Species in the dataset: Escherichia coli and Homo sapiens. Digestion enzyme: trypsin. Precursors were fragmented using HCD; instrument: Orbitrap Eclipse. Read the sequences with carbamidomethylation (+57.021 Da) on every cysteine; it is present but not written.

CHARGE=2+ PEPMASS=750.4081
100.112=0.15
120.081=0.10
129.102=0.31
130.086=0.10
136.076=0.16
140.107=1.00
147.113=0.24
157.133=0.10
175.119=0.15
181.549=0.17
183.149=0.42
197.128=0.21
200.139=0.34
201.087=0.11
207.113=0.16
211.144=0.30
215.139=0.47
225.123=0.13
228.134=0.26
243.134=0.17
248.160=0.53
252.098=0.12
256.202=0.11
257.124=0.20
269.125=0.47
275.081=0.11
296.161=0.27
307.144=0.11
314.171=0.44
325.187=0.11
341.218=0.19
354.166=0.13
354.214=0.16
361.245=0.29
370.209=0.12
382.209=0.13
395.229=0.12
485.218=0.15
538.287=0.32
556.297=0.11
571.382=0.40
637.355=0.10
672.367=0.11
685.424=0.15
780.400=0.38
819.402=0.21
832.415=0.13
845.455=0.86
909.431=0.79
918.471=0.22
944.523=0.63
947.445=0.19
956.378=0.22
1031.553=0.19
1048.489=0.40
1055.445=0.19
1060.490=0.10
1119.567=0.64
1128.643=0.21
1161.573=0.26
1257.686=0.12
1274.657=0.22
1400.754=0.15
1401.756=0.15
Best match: ELEK(prop)VCNPIITK
Estimated probability: 90%
Molecular formula: C66H114N16O21S
Error: -3.2 ppm
Intensity explained: 34%
Cleavages seen: 9 of 11
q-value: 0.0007
Protein match: Heat shock cognate 71 kDa protein (HSPA8, P11142)
Organism: Homo sapiens
Order taken from the database: E1-L2, P8-I9
Peak assignments:
147.113 y1
248.160 y2
361.245 y3
571.382 y5
685.424 y6
845.455 y7
944.523 y8
1128.643 y9
1257.686 y10
243.134 b2
556.297 b4
129.102 y1-H2O
130.086 y1-NH3
225.123 b2-H2O
354.166 b3-H2O
538.287 b4-H2O
637.355 b5-H2O
215.139 a2
325.187 internal NPI
485.218 internal CNPI